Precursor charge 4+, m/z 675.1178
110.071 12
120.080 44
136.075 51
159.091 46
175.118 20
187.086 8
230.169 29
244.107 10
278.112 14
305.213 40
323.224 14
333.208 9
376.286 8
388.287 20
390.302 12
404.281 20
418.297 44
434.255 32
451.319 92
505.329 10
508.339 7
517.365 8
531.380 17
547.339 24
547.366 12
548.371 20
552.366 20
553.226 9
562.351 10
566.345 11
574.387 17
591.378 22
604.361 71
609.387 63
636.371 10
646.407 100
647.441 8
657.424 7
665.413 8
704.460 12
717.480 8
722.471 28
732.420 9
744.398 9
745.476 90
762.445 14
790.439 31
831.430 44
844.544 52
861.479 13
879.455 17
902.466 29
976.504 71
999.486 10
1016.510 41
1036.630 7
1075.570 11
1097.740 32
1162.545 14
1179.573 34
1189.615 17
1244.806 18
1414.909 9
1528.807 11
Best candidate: [TMTpro]-EIGWADVGGWTGQGGSILGTK[TMTpro]
Match confidence: 99%
Share of listed intensity explained: 38%
Backbone bonds with an ion: 13 of 20
Protein: ATP-dependent 6-phosphofructokinase, platelet type (Pfkp, Q9WUA3)
Precursor neutral mass: 2696.442 Da
Residues the ladder does not order: W10-Q13, G14-I17
Interpreted peaks: 159.091 imm W, 305.213 tag ion, 434.255 b1, 451.319 y1, 547.339 b2, 552.366 y2, 591.378 y3-H2O, 604.361 b3, 609.387 y3, 704.460 y4-H2O, 722.471 y4, 762.445 a4, 790.439 b4, 861.479 b5, 976.504 b6, 1036.630 y8, 1075.570 b7, 1189.615 b9

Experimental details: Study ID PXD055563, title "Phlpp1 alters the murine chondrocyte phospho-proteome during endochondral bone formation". Taxonomy: Mus musculus. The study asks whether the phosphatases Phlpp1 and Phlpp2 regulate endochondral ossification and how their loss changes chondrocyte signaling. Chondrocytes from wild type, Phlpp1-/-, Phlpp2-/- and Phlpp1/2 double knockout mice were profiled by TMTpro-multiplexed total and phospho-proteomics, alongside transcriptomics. Sample details: material: chondrocytes; extract: total protein (unenriched); fraction: 11. The enzyme used for digestion was trypsin. Data were collected on Orbitrap Fusion Lumos.